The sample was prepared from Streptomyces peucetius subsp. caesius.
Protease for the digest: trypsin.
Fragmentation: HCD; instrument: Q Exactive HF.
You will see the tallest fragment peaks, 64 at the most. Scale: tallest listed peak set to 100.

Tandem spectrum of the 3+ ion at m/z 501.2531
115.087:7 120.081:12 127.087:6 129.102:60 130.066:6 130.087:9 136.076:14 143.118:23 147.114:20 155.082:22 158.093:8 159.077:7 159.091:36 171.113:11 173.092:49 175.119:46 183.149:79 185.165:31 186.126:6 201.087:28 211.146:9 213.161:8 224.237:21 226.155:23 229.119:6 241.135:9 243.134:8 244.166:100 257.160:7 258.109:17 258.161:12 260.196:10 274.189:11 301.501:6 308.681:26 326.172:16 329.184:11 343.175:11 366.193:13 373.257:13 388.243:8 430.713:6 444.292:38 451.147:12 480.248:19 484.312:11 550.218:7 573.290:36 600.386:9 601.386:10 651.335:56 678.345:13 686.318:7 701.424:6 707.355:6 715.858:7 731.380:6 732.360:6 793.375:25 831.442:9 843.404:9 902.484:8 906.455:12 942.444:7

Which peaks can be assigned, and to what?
{"651.34": "y11^2", "173.09": "a2", "175.12": "y1", "159.09": "imm. W", "573.29": "y9^2", "201.09": "b2", "308.68": "y5^2", "480.25": "y8^2", "258.11": "b3", "366.19": "y6^2", "343.18": "int. GVW", "843.40": "y7-NH3", "388.24": "y3", "158.09": "y1-NH3", "715.86": "y12^2", "731.38": "y6", "430.71": "y7^2"}

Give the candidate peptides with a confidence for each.
AEGVWVEDVEGRR
Estimated probability: 0.99
Other possibilities: none

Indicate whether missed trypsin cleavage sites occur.
1 altogether: after R12.

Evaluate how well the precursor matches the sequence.
The computed m/z is 501.2513; the error is therefore +3.6 ppm.